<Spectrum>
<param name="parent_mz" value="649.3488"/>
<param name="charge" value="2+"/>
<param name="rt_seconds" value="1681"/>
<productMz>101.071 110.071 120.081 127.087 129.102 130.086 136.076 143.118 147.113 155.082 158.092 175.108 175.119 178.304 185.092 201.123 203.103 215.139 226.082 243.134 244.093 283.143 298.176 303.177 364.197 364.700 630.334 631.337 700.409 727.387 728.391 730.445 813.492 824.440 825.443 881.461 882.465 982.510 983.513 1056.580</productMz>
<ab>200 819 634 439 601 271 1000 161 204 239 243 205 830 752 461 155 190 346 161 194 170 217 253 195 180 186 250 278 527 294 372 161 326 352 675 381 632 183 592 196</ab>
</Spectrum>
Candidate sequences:
1) TTLTGPPPGPGFR | 0.99
Mods: none
Elemental formula: C59H92N16O17
Calculated monoisotopic mass: 1296.6826 Da
Error: +0.3 ppm
Intensity explained: 31%
Cleavages seen: 7 of 12
Protein: Uncharacterized protein (O3P69_019454, A0AAW0SVY5)
Position in protein: 227-239
Precursor neutral mass: 1296.683 Da
Termini: one end was not made by the enzyme
Assignments: 175.119 (y(1)+); 630.334 (y(6)+); 727.387 (y(7)+); 364.197 (y(7)++); 824.440 (y(8)+); 881.461 (y(9)+); 982.510 (y(10)+); 203.103 (b(2)+); 158.092 (y(1)-NH3+); 185.092 (b(2)-H2O+); 298.176 (b(3)-H2O+); 175.108 (a(2)+); 120.081 (imm F)

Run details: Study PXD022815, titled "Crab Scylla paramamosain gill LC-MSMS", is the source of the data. Species sampled: Scylla paramamosain. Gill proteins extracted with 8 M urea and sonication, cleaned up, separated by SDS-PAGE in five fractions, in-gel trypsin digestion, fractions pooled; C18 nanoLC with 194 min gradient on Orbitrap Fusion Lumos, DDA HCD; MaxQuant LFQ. Proteolysis was carried out with trypsin. Fragmentation: HCD; instrument: Orbitrap Fusion Lumos.